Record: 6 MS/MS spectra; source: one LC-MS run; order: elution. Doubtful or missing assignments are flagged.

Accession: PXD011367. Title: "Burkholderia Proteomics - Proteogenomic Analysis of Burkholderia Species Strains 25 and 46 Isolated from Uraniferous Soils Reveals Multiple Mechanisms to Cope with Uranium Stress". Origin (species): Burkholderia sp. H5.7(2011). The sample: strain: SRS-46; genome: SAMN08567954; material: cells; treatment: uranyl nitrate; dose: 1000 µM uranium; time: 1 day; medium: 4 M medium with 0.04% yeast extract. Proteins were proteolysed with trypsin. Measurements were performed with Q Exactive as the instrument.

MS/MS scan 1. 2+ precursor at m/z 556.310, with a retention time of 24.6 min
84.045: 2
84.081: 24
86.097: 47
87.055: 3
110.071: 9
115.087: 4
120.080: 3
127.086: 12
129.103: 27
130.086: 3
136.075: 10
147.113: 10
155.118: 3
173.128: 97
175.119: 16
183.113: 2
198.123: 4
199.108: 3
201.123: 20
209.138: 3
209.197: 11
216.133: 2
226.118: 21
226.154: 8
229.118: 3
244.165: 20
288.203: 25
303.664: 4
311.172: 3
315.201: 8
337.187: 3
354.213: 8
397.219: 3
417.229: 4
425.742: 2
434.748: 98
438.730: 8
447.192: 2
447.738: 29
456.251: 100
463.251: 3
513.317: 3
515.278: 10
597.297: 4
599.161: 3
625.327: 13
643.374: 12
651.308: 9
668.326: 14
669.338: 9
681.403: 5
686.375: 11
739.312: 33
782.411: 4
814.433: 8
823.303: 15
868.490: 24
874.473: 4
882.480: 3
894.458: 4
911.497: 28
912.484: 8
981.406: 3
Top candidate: SIPQK[+43.0058]AEAPK [90%]
Monoisotopic mass: 1110.6033 Da | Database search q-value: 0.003
Fragment matches: 84.05 [imm E-H2O]; 84.08 [imm K-NH3]; 86.10 [imm L/I]; 129.10 [y1-H2O]; 130.09 [y1-NH3]; 147.11 [y1]; 173.13 [a2]; 183.11 [b2-H2O]; 198.12 [int(PQ-CO)]; 201.12 [b2]; 226.12 [int(PQ)]; 226.15 [y2-H2O]; 244.17 [y2]; 315.20 [y3]; 397.22 [int(PQK[+43.0058])]; 447.74 [y8-NH3++]; 456.25 [y8++]; 515.28 [y5]; 597.30 [int(PQK[+43.0058]AE)]; 686.38 [y6]; 814.43 [y7]; 894.46 [y8-NH3]; 911.50 [y8]

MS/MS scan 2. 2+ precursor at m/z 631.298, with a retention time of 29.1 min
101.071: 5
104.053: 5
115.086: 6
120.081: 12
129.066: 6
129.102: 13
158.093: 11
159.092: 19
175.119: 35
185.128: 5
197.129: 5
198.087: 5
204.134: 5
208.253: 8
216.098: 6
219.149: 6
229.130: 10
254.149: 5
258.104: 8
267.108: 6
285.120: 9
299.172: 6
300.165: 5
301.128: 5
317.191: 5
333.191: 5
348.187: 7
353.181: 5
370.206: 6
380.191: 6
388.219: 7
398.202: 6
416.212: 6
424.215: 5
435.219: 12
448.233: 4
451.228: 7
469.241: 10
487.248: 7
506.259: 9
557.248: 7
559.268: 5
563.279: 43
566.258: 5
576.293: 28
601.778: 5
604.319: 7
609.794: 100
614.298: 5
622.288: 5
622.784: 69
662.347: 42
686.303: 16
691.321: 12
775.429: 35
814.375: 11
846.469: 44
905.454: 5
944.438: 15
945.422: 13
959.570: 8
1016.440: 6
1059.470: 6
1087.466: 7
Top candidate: [+43.0058]-AWNRDQMAAR [80%]
Fragment matches: 101.07 [imm Q]; 104.05 [imm M]; 158.09 [y1-NH3]; 159.09 [imm W]; 175.12 [y1]; 229.13 [y2-NH3]; 300.17 [y3-NH3]; 301.13 [b2]; 317.19 [y3]; 424.22 [y7++]; 448.23 [y4]; 559.27 [y5-NH3]; 576.29 [y5]; 622.29 [parent-H2O++]; 622.78 [parent-NH3++]; 686.30 [b5]; 691.32 [y6]; 944.44 [y8-NH3]; 1016.44 [b8]; 1087.47 [b9]

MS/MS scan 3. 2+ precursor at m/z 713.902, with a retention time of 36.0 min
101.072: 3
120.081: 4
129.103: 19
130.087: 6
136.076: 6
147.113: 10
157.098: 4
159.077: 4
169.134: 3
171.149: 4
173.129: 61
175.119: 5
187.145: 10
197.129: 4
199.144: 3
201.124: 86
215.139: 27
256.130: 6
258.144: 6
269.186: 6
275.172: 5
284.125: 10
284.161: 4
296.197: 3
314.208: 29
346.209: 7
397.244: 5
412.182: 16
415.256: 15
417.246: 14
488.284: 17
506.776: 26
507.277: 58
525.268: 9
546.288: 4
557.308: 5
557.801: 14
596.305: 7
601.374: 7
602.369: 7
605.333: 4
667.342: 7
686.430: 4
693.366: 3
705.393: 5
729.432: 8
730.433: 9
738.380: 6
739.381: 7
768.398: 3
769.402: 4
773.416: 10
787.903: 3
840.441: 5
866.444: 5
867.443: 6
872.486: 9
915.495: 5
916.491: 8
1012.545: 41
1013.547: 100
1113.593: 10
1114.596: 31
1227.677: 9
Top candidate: SLLTPE[+57.0215]QIAAAQK [90%]
Monoisotopic mass: 1425.7827 Da | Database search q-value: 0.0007
Fragment matches: 101.07 [imm Q]; 129.10 [y1-H2O]; 130.09 [y1-NH3]; 147.11 [y1]; 173.13 [a2]; 187.15 [int(LT-CO)]; 197.13 [int(LT-H2O)]; 201.12 [b2]; 215.14 [int(LT)]; 256.13 [int(PE[+57.0215]-CO)]; 258.14 [y2-NH3]; 275.17 [y2]; 284.13 [int(PE[+57.0215])]; 296.20 [b3-H2O]; 314.21 [b3]; 346.21 [y3]; 397.24 [b4-H2O]; 412.18 [int(PE[+57.0215]Q)]; 415.26 [b4]; 417.25 [y4]; 488.28 [y5]; 506.78 [y9++]; 525.27 [int(PE[+57.0215]QI)]; 596.31 [int(PE[+57.0215]QIA)]; 601.37 [y6]; 605.33 [y11-NH3++]; 667.34 [int(PE[+57.0215]QIAA)]; 705.39 [parent-NH3++]; 729.43 [y7]; 915.50 [y8]; 1012.55 [y9]; 1113.59 [y10]

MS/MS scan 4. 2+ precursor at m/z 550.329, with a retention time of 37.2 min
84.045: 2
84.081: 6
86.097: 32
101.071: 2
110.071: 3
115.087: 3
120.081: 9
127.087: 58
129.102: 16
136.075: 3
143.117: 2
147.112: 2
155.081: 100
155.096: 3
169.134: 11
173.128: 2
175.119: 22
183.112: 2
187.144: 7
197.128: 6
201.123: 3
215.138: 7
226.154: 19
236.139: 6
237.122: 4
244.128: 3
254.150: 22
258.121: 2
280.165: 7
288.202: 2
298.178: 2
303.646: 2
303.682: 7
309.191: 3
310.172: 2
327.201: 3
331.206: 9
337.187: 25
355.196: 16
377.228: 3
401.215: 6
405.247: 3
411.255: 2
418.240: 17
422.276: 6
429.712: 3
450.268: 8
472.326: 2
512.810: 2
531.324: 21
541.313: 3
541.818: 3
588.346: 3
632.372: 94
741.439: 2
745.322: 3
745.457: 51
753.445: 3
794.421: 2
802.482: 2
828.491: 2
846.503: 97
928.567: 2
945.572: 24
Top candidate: GPVTITITGAR[+14.0157] [25%]
Fragment matches: 86.10 [imm L/I]; 127.09 [a2]; 155.08 [b2]; 169.13 [int(PV-CO)]; 173.13 [int(VT-CO)]; 183.11 [int(VT-H2O)]; 187.14 [int(TI-CO)]; 197.13 [int(PV)]; 201.12 [int(VT)]; 215.14 [int(TI)]; 226.15 [a3]; 236.14 [b3-H2O]; 254.15 [b3]; 280.17 [int(PVT-H2O)]; 298.18 [int(PVT)]; 327.20 [a4]; 337.19 [b4-H2O]; 355.20 [b4]; 401.22 [y4-NH3]; 418.24 [y4]; 450.27 [b5-H2O]; 512.81 [y10-H2O++]; 531.32 [y5]; 541.82 [parent-NH3++]; 632.37 [y6]; 745.46 [y7]; 828.49 [y8-H2O]; 846.50 [y8]; 945.57 [y9]

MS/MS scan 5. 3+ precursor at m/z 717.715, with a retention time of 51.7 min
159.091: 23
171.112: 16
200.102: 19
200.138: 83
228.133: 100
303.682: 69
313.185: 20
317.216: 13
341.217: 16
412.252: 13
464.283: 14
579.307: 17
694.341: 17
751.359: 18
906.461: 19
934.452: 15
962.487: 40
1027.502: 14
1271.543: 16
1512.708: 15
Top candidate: [+57.0215]-VAIAQVLKDEGYIDDFAVK [40%]
Fragment matches: 171.11 [int(AV)]; 200.10 [int(AQ)]; 200.14 [a2]; 228.13 [b2]; 313.19 [int(IAQ)]; 317.22 [y3]; 341.22 [b3]; 412.25 [b4]; 464.28 [y4]; 579.31 [y5]; 694.34 [y6]; 1027.50 [y9]

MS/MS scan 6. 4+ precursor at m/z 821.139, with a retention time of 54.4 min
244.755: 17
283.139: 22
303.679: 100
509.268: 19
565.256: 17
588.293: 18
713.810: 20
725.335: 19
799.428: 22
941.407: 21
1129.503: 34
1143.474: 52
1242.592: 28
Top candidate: VANEESRVDELVDGLLDPNASDTDTDGFSAK selected as M+2 [55%]
Fragment matches: 283.14 [int(PNA)]; 509.27 [y5]; 565.26 [b10++]; 725.34 [y7]; 941.41 [y9]; 1129.50 [b10]; 1143.47 [y11]; 1242.59 [b11]